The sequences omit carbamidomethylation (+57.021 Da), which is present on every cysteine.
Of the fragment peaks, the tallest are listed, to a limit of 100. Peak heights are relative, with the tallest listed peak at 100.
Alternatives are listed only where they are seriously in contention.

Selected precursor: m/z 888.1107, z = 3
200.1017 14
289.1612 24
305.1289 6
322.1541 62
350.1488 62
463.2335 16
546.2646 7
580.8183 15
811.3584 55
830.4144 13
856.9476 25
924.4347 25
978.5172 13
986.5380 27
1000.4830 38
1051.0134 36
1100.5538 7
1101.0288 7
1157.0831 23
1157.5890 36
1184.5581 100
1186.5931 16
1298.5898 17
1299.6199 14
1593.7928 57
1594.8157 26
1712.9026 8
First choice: WYLVTPDGHPFYSLGVNAVAADGGR 90%
Modifications: none | Formula: C123H176N32O35 | Calculated mass: 2661.2976 Da | Matched intensity: 51% | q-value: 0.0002 | Protein: Hydrolase (PP_1126, Q88NS8) | Organism: Pseudomonas putida | Neutral mass: 2661.310 Da | Stretches of unproven order: W1-Y2, P6-H9, P10-V16, N17-V19, A20-D22, G23-R25
Peak assignments: 350.1488: b2+ | 322.1541: a2+ | 1593.7928: y16+ | 1000.4830: y20++ | 1051.0134: y21++ | 1157.5890: y23++ isotope | 289.1612: y3+ | 1157.0831: y23++ | 463.2335: b3+ | 830.4144: y9+ | 1100.5538: y22++ | 546.2646: y6+

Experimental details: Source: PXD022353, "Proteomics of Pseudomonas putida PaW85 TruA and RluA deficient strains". Species of origin: Pseudomonas putida KT2440. The sample: strain: PaW85 (KT2440 isogenic); material: whole cells; genotype: rluA deletion; medium: M9 glucose + casamino acids; time: mid-log phase. Enzyme: trypsin. Acquired on LTQ Orbitrap XL.